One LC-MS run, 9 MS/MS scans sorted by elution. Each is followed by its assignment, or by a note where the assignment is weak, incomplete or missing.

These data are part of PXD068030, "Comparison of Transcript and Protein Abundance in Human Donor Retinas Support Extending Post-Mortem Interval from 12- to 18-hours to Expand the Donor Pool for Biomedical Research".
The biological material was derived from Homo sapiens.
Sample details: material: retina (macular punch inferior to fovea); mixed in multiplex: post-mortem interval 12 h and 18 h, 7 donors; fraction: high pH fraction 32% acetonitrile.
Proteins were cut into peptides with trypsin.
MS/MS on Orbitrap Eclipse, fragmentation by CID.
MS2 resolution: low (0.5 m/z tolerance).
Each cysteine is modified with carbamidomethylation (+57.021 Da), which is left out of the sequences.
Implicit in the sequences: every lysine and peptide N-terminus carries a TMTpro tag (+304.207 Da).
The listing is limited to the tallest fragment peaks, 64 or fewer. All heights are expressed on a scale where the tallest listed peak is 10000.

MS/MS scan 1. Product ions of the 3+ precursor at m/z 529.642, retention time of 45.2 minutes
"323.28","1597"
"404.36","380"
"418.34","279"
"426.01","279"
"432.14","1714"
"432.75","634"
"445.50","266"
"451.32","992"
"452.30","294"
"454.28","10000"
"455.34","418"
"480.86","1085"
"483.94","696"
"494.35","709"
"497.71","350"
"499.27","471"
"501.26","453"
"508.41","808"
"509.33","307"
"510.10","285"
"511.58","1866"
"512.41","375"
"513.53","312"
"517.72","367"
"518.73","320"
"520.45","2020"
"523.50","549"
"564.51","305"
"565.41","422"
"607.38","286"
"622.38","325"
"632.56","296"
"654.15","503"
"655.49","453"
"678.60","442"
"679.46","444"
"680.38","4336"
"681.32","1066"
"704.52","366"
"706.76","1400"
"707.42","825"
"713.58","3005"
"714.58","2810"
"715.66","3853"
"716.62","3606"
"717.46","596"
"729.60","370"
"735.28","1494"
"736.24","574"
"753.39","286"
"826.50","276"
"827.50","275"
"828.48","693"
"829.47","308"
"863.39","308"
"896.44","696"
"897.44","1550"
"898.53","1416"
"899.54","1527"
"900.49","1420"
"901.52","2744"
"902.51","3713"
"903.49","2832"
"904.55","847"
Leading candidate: no confident match

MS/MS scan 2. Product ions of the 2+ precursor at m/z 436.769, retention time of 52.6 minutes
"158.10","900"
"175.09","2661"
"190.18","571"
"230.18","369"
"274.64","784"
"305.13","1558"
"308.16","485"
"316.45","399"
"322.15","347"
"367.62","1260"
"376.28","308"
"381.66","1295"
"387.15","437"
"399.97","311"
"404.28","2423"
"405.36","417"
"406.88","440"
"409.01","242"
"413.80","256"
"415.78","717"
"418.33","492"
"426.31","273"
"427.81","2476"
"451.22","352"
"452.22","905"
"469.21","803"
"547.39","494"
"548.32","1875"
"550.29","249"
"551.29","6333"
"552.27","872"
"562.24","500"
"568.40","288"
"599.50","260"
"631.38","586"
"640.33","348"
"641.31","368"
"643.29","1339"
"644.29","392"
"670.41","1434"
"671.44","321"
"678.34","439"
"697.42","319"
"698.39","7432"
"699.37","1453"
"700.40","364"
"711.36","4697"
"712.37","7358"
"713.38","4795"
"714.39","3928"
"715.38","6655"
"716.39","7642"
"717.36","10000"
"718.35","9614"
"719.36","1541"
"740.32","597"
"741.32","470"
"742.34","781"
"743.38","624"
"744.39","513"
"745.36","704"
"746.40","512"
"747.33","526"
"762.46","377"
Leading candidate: unassigned

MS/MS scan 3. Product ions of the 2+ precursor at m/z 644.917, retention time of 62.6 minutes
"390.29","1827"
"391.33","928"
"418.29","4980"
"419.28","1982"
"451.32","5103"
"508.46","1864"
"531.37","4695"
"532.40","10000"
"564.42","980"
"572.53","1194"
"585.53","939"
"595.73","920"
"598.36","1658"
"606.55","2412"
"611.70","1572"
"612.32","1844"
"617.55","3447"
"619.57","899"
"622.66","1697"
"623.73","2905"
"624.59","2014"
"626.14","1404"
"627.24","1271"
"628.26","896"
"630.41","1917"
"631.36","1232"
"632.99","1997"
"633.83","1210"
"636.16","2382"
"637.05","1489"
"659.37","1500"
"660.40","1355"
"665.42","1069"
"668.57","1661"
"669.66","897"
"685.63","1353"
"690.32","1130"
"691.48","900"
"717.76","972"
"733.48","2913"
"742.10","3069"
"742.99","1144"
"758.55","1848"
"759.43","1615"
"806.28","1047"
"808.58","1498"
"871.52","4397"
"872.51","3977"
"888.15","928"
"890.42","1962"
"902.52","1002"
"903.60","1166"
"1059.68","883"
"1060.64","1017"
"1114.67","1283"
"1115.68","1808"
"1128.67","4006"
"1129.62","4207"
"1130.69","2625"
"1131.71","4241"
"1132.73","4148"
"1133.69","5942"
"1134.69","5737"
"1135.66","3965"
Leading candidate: ILVGTNLVR
Certainty: fair, 70%
Other candidates: none close
Fragment matches:
390.29 → a1
418.29 → b1
419.28 → b1 isotope
531.37 → b2
612.32 → b3-H2O
630.41 → b3
636.16 → precursor-H2O++
659.37 → y6
758.55 → y7
871.52 → y8
902.52 → b6
1114.67 → b8

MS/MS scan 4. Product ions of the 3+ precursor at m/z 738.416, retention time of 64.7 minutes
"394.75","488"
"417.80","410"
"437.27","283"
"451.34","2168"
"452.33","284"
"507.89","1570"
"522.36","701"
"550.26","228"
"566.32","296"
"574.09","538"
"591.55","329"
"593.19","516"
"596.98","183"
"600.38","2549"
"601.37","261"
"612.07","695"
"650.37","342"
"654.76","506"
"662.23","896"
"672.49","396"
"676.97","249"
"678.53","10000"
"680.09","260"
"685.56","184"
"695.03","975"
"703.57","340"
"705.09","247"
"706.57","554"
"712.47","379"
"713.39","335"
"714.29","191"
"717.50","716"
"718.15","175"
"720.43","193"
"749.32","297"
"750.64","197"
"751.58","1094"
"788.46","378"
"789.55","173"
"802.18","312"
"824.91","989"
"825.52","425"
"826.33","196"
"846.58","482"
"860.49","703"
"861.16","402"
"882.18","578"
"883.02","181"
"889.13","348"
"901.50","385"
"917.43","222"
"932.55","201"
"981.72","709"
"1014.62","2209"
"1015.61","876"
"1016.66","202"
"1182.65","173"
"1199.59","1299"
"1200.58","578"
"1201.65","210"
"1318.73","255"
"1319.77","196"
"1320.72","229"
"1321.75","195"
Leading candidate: unknown

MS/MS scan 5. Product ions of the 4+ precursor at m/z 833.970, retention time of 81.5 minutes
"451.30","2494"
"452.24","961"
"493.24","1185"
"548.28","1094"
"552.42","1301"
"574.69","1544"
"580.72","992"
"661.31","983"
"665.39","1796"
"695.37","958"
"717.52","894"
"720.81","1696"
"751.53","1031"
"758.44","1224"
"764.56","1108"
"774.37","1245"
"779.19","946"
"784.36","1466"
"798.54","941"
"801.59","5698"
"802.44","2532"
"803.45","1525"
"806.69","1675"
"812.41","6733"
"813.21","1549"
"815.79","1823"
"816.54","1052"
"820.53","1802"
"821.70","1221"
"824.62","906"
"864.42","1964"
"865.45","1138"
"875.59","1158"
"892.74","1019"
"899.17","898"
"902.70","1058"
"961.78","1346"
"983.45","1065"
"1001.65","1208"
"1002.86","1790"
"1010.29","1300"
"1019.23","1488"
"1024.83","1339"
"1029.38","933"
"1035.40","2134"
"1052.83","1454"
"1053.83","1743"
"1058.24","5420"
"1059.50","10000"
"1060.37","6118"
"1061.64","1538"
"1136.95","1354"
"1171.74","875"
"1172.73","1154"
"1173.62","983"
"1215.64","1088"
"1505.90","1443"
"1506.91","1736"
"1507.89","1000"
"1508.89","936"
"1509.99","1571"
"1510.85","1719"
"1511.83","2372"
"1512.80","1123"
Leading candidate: CLELFSELAEDKENYKK
Certainty: fair, 65%
Other candidates: none close
Fragment matches:
451.30 → y1
452.24 → y1 isotope
806.69 → b11++
820.53 → b4
821.70 → b4 isotope
961.78 → b16+++
983.45 → y8++
1019.23 → y9++

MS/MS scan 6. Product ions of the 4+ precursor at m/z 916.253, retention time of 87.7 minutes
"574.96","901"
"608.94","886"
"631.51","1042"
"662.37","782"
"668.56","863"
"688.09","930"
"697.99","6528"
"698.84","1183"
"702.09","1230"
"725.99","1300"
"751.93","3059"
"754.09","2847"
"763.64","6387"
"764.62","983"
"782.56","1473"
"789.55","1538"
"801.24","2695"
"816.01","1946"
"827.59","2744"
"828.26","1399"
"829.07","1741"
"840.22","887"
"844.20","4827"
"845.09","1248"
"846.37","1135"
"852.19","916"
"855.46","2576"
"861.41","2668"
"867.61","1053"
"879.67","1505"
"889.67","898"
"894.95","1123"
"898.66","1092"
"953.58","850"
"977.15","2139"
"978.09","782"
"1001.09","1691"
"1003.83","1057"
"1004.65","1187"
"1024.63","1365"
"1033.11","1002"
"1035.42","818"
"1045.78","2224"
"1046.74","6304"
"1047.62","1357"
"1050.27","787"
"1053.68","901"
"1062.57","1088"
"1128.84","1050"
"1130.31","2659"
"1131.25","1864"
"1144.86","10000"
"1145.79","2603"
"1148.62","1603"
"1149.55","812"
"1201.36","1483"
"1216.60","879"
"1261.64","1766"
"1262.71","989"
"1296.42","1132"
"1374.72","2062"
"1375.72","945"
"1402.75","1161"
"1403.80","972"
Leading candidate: no reliable match

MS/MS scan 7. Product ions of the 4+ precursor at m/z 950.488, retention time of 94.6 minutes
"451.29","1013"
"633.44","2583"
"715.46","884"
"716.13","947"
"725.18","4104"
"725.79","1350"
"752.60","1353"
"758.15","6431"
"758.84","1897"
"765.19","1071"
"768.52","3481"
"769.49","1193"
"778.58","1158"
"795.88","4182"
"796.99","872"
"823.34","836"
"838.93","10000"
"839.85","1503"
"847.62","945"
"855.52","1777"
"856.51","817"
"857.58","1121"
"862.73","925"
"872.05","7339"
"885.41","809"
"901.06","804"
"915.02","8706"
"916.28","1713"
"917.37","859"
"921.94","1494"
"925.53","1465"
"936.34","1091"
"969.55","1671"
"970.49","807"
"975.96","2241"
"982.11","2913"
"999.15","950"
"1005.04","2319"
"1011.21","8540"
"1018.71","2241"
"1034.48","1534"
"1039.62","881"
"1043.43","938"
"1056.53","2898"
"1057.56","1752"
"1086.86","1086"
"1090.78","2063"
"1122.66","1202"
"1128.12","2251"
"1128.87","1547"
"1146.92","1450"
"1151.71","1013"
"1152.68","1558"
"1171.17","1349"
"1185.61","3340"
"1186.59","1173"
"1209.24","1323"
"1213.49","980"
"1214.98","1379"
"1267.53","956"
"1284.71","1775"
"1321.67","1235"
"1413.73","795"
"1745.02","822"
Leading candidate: no reliable match

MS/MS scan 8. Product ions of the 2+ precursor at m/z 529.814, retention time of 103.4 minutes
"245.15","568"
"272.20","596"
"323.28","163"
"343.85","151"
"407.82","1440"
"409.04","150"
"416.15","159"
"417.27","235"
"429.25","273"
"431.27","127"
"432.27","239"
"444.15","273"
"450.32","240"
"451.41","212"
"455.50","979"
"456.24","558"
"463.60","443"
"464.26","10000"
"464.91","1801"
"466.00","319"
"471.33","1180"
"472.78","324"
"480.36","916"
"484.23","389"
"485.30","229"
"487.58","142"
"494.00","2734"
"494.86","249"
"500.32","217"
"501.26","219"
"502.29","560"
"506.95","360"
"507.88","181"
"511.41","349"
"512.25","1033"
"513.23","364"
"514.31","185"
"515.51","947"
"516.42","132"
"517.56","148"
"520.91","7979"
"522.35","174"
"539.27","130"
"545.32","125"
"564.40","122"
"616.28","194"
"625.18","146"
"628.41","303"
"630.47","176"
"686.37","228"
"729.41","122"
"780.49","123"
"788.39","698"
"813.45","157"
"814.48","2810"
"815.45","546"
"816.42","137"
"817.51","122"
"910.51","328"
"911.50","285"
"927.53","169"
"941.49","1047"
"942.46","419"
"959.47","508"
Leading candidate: unknown

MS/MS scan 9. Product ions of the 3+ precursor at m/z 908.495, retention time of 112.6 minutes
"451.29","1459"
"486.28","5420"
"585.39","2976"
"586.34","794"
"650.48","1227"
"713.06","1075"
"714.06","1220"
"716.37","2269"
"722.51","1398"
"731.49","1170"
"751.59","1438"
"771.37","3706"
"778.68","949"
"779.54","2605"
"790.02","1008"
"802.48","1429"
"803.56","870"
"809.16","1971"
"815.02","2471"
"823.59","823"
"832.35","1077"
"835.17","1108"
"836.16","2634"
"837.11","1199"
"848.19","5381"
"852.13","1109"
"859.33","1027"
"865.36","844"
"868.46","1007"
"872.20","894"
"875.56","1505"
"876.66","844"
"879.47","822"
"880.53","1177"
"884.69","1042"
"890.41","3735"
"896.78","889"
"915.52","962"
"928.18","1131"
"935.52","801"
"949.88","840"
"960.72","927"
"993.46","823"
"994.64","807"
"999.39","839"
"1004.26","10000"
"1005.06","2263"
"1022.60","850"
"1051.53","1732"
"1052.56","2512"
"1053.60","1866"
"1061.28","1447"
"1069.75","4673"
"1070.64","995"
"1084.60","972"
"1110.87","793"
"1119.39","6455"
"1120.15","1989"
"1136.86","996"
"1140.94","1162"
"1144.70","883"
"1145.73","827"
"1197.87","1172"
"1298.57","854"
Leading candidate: no peptide assigned